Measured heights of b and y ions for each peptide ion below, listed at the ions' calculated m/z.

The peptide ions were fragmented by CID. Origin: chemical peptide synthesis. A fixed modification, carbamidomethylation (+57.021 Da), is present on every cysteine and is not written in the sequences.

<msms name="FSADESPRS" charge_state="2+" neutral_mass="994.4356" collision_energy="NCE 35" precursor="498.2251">
<productMz>761.34 446.24 690.31 575.28 235.11 359.20 421.17 848.37 288.14 550.21 445.70 381.17 637.25 424.69 306.14 262.15 345.66 734.30</productMz>
<I>1.00 0.55 0.51 0.36 0.31 0.23 0.23 0.20 0.18 0.12 0.10 0.05 0.05 0.04 0.03 0.02 0.01 0.01</I>
<ion>"y7" "y4" "y6" "y5" "b2" "y3" "b4" "y8" "y5^2" "b5" "b8^2" "y7^2" "b6" "y8^2" "b3" "y2" "y6^2" "b7"</ion>
</msms>

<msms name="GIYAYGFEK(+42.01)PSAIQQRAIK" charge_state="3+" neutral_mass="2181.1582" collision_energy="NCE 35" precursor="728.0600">
<productMz>807.95 889.48 925.00 1006.53 779.44 568.28 556.33 705.91 405.21 641.39 926.47 334.18 625.30 772.37 901.41 1071.51 720.36 961.99 1018.53</productMz>
<I>1.00 0.78 0.38 0.29 0.21 0.13 0.10 0.10 0.09 0.09 0.07 0.06 0.04 0.03 0.02 0.02 0.01 0.01 0.01</I>
<ion>"y14^2" "y15^2" "y16^2" "y17^2" "y13^2" "b5" "y10^2" "y12^2" "b4" "y11^2" "b16^2" "b3" "b6" "b7" "b8" "b9" "b13^2" "b17^2" "b18^2"</ion>
</msms>

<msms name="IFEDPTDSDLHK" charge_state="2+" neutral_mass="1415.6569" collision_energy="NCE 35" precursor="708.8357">
<productMz>912.44 1027.47 1156.51 505.23 652.29 261.16 578.76 456.72 599.31 818.36 390.20 815.39 1270.56 397.26 514.24 1020.42 1133.50 512.28 284.17 714.34 905.39 602.28 1303.58</productMz>
<I>1.00 0.38 0.34 0.30 0.30 0.20 0.17 0.15 0.14 0.09 0.07 0.06 0.06 0.05 0.04 0.04 0.04 0.03 0.02 0.02 0.02 0.01 0.01</I>
<ion>"y8" "y9" "y10" "b4" "y11^2" "b2" "y10^2" "y8^2" "y5" "b7" "b3" "y7" "b11" "y3" "y9^2" "b9" "b10" "y4" "y2" "y6" "b8" "b5" "y11"</ion>
</msms>

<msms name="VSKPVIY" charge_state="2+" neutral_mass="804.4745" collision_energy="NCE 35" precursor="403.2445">
<productMz>624.41 182.08 394.23 619.38 706.41 187.11 511.32 295.17 312.71 491.29 315.20</productMz>
<I>1.00 0.57 0.25 0.25 0.21 0.09 0.09 0.08 0.07 0.05 0.01</I>
<ion>"b6" "y1" "y3" "y5" "y6" "b2" "b5" "y2" "b6^2" "y4" "b3"</ion>
</msms>

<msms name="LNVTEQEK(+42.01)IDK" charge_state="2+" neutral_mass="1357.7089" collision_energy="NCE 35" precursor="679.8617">
<productMz>1032.52 931.47 1131.59 802.43 228.13 545.33 327.20 566.30 1097.58 557.29 1212.61 375.22 984.50 262.14 428.25 623.32 814.39 674.37 516.76 549.30 606.81 1245.63 466.24</productMz>
<I>1.00 0.44 0.41 0.34 0.26 0.18 0.16 0.16 0.16 0.14 0.14 0.12 0.12 0.11 0.11 0.10 0.08 0.06 0.02 0.02 0.02 0.02 0.01</I>
<ion>"y8" "y7" "y9" "y6" "b2" "y4" "b3" "y9^2" "b9" "b5" "b10" "y3" "b8" "y2" "b4" "y10^2" "b7" "y5" "y8^2" "b9^2" "b10^2" "y10" "y7^2"</ion>
</msms>

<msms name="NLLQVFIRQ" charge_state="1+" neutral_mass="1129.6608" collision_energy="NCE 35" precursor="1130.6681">
<productMz>984.60 568.35 341.22 715.41 828.50 469.28 1016.63 903.54 563.33 662.40 416.26 790.46</productMz>
<I>1.00 0.18 0.16 0.15 0.12 0.07 0.07 0.06 0.05 0.05 0.02 0.02</I>
<ion>"b8" "b5" "b3" "b6" "b7" "b4" "y8" "y7" "y4" "y5" "y3" "y6"</ion>
</msms>

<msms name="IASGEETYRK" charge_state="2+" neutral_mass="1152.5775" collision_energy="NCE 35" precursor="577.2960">
<productMz>485.24 567.32 520.75 969.46 696.37 882.43 441.72 1007.48 466.28 825.41 185.13 1040.50 504.24 303.21 272.16 413.21 458.22 587.27 688.31</productMz>
<I>1.00 0.45 0.43 0.31 0.20 0.15 0.09 0.08 0.07 0.07 0.06 0.06 0.05 0.04 0.03 0.03 0.03 0.02 0.01</I>
<ion>"y8^2" "y4" "y9^2" "y8" "y5" "y7" "y7^2" "b9" "y3" "y6" "b2" "y9" "b9^2" "y2" "b3" "y6^2" "b5" "b6" "b7"</ion>
</msms>

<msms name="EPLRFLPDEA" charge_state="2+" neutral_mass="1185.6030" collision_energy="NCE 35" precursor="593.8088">
<productMz>756.44 549.28 431.18 484.76 968.52 960.51 427.25 496.29 544.26 643.36 219.10 227.10 334.12 378.72 847.43 853.49 480.76 691.33</productMz>
<I>1.00 0.62 0.54 0.19 0.10 0.06 0.05 0.04 0.04 0.04 0.02 0.02 0.02 0.02 0.02 0.02 0.01 0.01</I>
<ion>"b6" "b9^2" "y4" "b8^2" "b8" "y8" "b7^2" "b4" "y5" "b5" "y2" "b2" "y3" "b6^2" "y7" "b7" "y8^2" "y6"</ion>
</msms>

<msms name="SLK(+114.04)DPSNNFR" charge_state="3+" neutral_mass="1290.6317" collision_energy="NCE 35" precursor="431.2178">
<productMz>546.27 367.68 371.69 201.12 550.27 425.20 558.29 443.26 322.19 275.64 436.23 559.27 734.36 175.12 485.73 637.31</productMz>
<I>1.00 0.19 0.16 0.14 0.12 0.09 0.07 0.06 0.03 0.02 0.02 0.02 0.02 0.01 0.01 0.01</I>
<ion>"y8^2" "y6^2" "b6^2" "b2" "y4" "y7^2" "b4" "b3" "y2" "y4^2" "y3" "b9^2" "y6" "y1" "b8^2" "y5"</ion>
</msms>